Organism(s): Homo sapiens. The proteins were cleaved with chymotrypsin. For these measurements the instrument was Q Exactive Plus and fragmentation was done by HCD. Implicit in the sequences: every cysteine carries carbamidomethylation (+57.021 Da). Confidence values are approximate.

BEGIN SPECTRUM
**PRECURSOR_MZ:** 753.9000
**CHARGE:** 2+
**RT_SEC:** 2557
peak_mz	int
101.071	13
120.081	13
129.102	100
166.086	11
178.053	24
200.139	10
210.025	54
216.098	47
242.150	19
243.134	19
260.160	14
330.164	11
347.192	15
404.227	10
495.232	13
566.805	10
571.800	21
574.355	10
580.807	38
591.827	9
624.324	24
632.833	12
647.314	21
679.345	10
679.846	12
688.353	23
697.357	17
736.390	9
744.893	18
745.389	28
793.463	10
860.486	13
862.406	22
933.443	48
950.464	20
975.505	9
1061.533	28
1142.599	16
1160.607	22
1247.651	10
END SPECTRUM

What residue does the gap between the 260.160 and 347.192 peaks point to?
It works out to 87.032, which fits serine (S) (residue mass 87.032).

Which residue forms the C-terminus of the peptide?
Residue: leucine or isoleucine (L/I).

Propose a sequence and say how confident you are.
{"KGFAQDSQAKVSQL": 0.99}

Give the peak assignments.
933.443	b9
216.098	int(SQ)
580.807	b11(2+)
745.389	precursor-17(2+)
1061.533	b10
624.324	b12(2+)
688.353	b13(2+)
1160.607	b11
862.406	b8
571.800	b11-18(2+)
647.314	b6
242.150	y2-18
243.134	y2-17
744.893	precursor-18(2+)
1142.599	b11-18
347.192	y3
260.160	y2
860.486	y8
101.071	immonium Q
120.081	immonium F
679.846	b13-17(2+)
330.164	y3-17
1247.651	b12
200.139	int(AK)
404.227	b4
574.355	y5
679.345	b13-18(2+)
975.505	y9

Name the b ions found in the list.
b4, b6, b8, b9, b10, b11, b12 and b13.

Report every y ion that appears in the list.
y2, y3, y5, y8 and y9.

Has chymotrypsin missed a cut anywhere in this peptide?
The missed-cleavage count is 1, with no cut after F3.